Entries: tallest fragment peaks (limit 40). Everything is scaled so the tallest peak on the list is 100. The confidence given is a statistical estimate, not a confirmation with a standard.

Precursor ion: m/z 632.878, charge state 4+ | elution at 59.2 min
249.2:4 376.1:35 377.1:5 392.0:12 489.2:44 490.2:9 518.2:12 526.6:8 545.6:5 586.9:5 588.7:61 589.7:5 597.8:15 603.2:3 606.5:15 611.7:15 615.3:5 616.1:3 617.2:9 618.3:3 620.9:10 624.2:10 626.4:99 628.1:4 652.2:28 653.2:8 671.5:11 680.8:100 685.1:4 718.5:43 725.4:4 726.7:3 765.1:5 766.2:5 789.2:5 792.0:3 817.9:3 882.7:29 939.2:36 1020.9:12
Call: (+229.16)-K(+229.16)K(+229.16)NDFEQGELYLK(+229.16) [0.99]
Chemical formula: C105[13C]16H194N22[15N]4O31
Bonds covered: 7 of 12
Organism: Mus musculus
Order not shown by the fragments: K1-E6
Interpreted peaks: {"376.1": "y1", "377.1": "y1 iso1", "489.2": "y2", "490.2": "y2 iso1", "588.7": "b9(3+)", "626.4": "b10(3+)", "652.2": "y3", "653.2": "y3 iso1", "680.8": "b11(3+)", "718.5": "b12(3+)", "725.4": "b6(2+)", "726.7": "y10-H2O(2+)", "765.1": "y4", "789.2": "b7(2+)", "817.9": "b8(2+)", "882.7": "b9(2+)", "939.2": "b10(2+)", "1020.9": "b11(2+)"}

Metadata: Origin (species): Mus musculus. The proteins had been digested by trypsin. The peptide ions were fragmented by CID. Low-resolution MS/MS; allow 0.5 m/z on fragment masses.